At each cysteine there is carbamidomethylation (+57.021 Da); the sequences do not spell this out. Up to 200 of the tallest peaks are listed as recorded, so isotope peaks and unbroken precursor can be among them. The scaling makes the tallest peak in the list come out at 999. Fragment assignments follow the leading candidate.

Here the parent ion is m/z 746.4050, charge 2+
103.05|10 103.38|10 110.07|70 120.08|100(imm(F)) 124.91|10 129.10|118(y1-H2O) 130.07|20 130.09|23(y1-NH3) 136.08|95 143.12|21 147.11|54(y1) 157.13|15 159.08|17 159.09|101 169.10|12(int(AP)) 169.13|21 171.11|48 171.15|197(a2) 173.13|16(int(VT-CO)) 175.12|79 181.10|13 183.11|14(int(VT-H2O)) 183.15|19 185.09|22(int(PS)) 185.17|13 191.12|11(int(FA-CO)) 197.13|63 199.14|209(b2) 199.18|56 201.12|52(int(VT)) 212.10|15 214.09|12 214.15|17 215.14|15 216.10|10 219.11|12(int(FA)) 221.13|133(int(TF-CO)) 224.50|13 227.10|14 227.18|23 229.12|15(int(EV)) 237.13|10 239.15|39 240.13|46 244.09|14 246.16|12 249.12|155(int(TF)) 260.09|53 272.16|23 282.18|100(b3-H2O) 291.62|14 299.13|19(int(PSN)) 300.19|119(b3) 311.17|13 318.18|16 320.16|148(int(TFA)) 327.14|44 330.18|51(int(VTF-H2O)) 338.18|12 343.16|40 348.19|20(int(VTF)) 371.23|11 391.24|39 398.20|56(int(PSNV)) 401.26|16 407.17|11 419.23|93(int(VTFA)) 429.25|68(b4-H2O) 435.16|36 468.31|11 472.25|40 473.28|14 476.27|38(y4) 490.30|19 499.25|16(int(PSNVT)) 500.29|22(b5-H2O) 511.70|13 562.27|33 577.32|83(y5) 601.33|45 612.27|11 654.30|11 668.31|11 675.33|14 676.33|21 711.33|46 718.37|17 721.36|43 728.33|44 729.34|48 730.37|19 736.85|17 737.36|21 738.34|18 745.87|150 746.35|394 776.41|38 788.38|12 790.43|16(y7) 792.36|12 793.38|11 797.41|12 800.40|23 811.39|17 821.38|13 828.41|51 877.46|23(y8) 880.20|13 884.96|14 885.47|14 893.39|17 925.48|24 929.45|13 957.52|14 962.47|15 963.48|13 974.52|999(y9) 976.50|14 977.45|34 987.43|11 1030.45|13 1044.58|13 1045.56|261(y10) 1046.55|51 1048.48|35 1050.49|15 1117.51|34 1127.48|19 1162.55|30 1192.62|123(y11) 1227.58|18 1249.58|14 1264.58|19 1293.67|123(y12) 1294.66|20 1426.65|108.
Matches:
1. VVTFAPSNVTTEVK	confident, 99%
Modifications: none; Formula: C67H110N16O22; Calculated mass: 1490.7981 Da; Precursor error: -1.7 ppm; Intensity explained: 53%; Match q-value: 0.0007; Source protein: Elongation factor 1-alpha (TEF, Q09069); Organism: Sordaria macrospora; Peptide ends: one end was not made by the enzyme

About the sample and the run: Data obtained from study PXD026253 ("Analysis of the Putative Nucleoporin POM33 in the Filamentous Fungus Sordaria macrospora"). The analysed material came from Sordaria macrospora. Mycelium grown 3 d in liquid BMM; anti-TagRFP-T immunoprecipitation on Protein G Dynabeads; SDS-PAGE, lanes cut into 4 pieces, tryptic in-gel digestion, C18 StageTips; nanoLC C18 94 min gradient, Q Exactive HF, top10 HCD DDA; MaxQuant LFQ. The protease here was trypsin. Acquisition was done on Q Exactive HF. Peaks come from MaxQuant's processed lists, in which most multiply charged fragments are given as 1+.